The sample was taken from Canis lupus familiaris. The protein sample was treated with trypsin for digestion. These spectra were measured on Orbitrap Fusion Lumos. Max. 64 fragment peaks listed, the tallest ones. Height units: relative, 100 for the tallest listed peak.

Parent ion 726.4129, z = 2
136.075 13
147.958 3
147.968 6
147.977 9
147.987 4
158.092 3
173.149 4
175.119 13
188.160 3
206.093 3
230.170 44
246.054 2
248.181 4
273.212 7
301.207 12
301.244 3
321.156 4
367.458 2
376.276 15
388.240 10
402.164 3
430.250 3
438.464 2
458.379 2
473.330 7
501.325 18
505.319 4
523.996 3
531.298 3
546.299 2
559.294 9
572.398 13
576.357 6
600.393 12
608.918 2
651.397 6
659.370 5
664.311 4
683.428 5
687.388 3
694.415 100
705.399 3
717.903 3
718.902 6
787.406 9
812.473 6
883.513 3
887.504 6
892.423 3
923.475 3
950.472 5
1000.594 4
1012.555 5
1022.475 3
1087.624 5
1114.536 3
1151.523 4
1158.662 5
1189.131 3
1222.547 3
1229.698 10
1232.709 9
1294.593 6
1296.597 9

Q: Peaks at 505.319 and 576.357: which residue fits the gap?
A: The observed gap, 71.038, agrees with the residue mass of alanine (A), 71.037.

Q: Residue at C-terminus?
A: Lysine (K)

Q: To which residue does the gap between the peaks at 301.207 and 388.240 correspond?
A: A residue mass of 87.032, that of serine (S), matches the observed gap of 87.033.

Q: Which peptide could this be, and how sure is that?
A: [TMT6plex]-ASLVM[Oxidation]EAEK[TMT6plex]
Probability correct: 0.99

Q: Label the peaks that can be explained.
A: cleaved tag = 230.170, a1 = 273.212, b1 = 301.207, y1 = 376.276, b2 = 388.240, a3 = 473.330, b3 = 501.325, y2 = 505.319, a4 = 572.398, y3 = 576.357, b4 = 600.393, b5-CH4SO = 683.428, y4-H2O = 687.388, parent-CH4SO^2+ = 694.415, y4 = 705.399, parent-NH3^2+ = 717.903, b6-CH4SO = 812.473, b7-CH4SO = 883.513, y6-CH4SO = 887.504, y7-CH4SO = 1000.594, b8-CH4SO = 1012.555, y8-CH4SO = 1087.624

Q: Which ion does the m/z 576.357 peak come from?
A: The signal at m/z 576.357 is annotated y3: the last 3 residues (AEK), charge 1+.